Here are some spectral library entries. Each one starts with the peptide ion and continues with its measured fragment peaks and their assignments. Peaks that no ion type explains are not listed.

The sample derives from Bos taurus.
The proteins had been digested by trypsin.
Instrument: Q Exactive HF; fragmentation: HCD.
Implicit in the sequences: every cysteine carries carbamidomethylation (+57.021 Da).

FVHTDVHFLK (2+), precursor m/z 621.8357
110.071: 1.00 H immonium
120.081: 0.38 F immonium
129.102: 0.68 y1-H2O
130.086: 0.17 y1-NH3
147.113: 0.52 y1
219.149: 0.34 a2
260.197: 0.40 y2
384.202: 0.18 b3
418.705: 0.23 b7++
489.760: 0.28 y8-H2O++
498.766: 0.41 y8++
600.277: 0.17 b5
699.345: 0.16 b6
859.464: 0.29 y7
996.524: 0.21 y8
Estimated confidence: 99%

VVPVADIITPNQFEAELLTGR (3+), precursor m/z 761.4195
120.081: 1.00 F immonium
171.150: 0.57 a2
175.119: 0.72 y1
199.145: 0.30 b2
268.166: 0.36 internal PVA
300.154: 0.35 internal ADI
333.185: 0.29 y3
340.158: 0.36 internal PNQ
383.189: 0.76 internal PVAD
446.268: 0.36 y4
559.363: 0.41 y5
581.326: 0.70 b6
609.360: 0.40 internal PVADII
694.411: 0.52 b7
759.439: 0.91 y7
888.477: 0.86 y8
1018.534: 0.31 y9-NH3
1035.547: 0.72 y9
1163.595: 0.30 y10
1374.690: 0.45 y12
Estimated confidence: 99%

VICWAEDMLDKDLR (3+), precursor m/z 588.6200
133.041: 0.17 C(cam) immonium
159.090: 0.38 W immonium
175.119: 0.60 y1
185.164: 1.00 a2
213.160: 0.27 b2
288.203: 0.78 y2
316.112: 0.14 internal AED
418.151: 0.14 internal CWA
503.254: 0.15 y8++
759.431: 0.19 y6
890.467: 0.18 y7
1005.501: 0.24 y8
1134.545: 0.23 y9
1205.582: 0.48 y10
Estimated confidence: 99%